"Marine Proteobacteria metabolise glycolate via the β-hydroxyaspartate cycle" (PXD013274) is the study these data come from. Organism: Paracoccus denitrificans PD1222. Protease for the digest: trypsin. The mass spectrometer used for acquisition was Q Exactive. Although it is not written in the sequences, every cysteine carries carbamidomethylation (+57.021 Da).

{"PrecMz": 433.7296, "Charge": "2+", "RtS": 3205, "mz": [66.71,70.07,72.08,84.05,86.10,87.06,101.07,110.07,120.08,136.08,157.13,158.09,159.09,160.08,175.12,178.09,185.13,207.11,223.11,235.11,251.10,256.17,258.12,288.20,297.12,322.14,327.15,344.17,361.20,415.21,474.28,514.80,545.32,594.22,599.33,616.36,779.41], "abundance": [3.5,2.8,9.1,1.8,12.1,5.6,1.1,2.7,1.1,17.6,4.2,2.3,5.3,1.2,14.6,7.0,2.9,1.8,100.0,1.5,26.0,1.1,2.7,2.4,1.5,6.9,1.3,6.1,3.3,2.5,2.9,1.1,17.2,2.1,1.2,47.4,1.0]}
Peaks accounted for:
m/z 175.12: y1
m/z 361.20: y2
m/z 545.32: y4
m/z 616.36: y5
m/z 251.10: b2
m/z 322.14: b3
m/z 158.09: y1-NH3
m/z 344.17: y2-NH3
m/z 415.21: y3-NH3
m/z 599.33: y5-NH3
m/z 223.11: a2
m/z 157.13: internal AL-CO
m/z 185.13: internal AL
m/z 207.11: internal YA-CO
m/z 235.11: internal YA
m/z 256.17: internal ALA
m/z 258.12: internal AW
m/z 86.10: imm L/I
m/z 136.08: imm Y
m/z 159.09: imm W
Putative peptide: SYALAWR (high, 99%)
Modifications: none
Error: +0.0 ppm
Intensity explained: 85%
Bonds covered: 4 of 6
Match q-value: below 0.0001
Source protein: Sel1 domain protein repeat-containing protein (Pden_4745, A1BBB2)
Measured neutral mass: 865.445 Da
Order not shown by the fragments: S1-Y2, L4-A5